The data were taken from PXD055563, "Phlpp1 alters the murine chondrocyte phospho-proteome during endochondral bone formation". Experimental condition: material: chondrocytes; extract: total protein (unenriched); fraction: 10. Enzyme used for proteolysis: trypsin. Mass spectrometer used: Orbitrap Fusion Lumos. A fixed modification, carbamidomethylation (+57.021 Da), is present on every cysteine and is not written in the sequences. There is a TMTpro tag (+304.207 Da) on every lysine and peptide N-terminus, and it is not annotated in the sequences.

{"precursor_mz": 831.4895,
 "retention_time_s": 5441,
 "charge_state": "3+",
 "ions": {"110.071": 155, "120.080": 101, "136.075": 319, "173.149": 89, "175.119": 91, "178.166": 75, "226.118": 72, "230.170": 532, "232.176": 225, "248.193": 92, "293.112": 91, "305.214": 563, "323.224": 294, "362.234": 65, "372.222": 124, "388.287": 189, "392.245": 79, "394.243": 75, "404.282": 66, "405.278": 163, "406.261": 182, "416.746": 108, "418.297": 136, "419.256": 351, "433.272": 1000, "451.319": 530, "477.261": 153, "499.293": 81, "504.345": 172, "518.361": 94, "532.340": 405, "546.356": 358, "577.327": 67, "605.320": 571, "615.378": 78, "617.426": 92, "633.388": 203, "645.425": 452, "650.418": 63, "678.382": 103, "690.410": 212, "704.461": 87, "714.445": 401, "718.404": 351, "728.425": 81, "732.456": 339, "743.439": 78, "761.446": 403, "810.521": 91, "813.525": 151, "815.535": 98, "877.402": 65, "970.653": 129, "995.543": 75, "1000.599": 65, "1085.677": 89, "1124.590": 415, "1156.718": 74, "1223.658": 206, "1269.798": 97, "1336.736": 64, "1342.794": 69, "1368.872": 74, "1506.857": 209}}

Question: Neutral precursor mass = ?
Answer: The neutral mass is 2491.447 Da, from (m/z − 1.00728) × 3.

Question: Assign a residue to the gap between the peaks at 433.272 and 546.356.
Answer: A gap of 113.084 fits leucine or isoleucine (L/I), residue mass 113.084.

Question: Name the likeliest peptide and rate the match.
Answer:
1) QISQAYEVLADSKK, very strong

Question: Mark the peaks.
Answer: Y immonium = 136.075; intact tag = 305.214; a(1) = 405.278; b(1) = 433.272; y(1) = 451.319; a(2) = 518.361; b(2) = 546.356; b(3)-H2O = 615.378; b(3) = 633.388; b(4)-H2O = 743.439; b(4) = 761.446; y(3) = 970.653; b(6) = 995.543; y(4) = 1085.677; b(7) = 1124.590; y(5) = 1156.718; b(8) = 1223.658; y(6) = 1269.798; b(9) = 1336.736; y(7) = 1368.872

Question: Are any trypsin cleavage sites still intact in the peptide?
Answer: Yes, 1: after K13.

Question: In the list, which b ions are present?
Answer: b1, b2, b3, b4, b6, b7, b8 and b9.

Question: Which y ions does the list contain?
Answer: y1, y3, y4, y5, y6 and y7.